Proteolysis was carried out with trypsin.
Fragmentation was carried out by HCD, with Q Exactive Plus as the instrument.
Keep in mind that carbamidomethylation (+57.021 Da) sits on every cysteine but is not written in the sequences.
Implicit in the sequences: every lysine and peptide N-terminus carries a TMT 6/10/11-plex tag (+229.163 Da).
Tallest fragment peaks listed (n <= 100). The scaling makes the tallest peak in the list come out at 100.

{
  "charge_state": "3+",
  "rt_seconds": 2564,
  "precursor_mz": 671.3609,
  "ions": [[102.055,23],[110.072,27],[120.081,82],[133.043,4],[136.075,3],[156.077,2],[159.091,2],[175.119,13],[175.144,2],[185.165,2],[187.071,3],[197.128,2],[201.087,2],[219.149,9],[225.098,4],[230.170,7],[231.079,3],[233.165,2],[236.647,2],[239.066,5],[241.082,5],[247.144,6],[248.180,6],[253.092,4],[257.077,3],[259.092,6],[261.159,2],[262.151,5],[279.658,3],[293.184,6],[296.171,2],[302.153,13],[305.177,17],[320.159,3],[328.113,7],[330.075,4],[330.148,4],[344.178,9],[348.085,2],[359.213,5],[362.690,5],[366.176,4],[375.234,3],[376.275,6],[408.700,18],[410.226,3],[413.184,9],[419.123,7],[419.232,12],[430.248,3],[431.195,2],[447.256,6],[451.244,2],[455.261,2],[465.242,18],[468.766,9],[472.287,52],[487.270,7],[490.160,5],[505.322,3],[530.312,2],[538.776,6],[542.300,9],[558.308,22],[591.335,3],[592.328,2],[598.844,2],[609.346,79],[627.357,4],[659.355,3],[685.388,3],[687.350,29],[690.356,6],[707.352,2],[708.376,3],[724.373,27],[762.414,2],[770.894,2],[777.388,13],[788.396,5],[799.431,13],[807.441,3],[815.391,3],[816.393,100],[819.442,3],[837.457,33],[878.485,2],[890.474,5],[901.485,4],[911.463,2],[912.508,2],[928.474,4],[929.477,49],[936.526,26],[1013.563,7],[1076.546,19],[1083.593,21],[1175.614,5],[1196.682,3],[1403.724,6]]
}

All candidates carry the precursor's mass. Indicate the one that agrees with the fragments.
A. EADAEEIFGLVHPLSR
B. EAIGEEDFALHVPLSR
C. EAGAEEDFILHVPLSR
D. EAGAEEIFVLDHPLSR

EAGAEEIFVLDHPLSR, choice D. Ion matches (b and y): 11 for A, 8 for B, 14 for C and 28 for D.

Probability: 0.99
Fragment matches:
102.055	imm. E
110.072	imm. H
120.081	imm. F
175.119	y1
201.087	internal AE
219.149	internal FV-28
225.098	internal DH-28
230.170	cleaved tag
233.165	internal IF-28
236.647	y4^2
241.082	internal EE-18
247.144	internal FV
253.092	internal DH
259.092	internal EE
261.159	internal IF
262.151	y2
296.171	y5-18^2
305.177	y5^2
359.213	b1
362.690	y6^2
366.176	internal LDH
375.234	y3
410.226	y7-18^2
419.232	y7^2
430.248	b2
455.261	y4-17
465.242	internal VLDH
468.766	y8^2
472.287	y4
487.270	b3
530.312	a4
542.300	y9^2
558.308	b4
591.335	y5-18
598.844	y10^2
609.346	y5
659.355	a5
687.350	b5
707.352	y6-17
724.373	y6
770.894	b12^2
788.396	a6
816.393	b6
819.442	y7-18
837.457	y7
901.485	a7
911.463	b7-18
929.477	b7
936.526	y8
1076.546	b8
1083.593	y9
1175.614	b9
1196.682	y10
1403.724	b11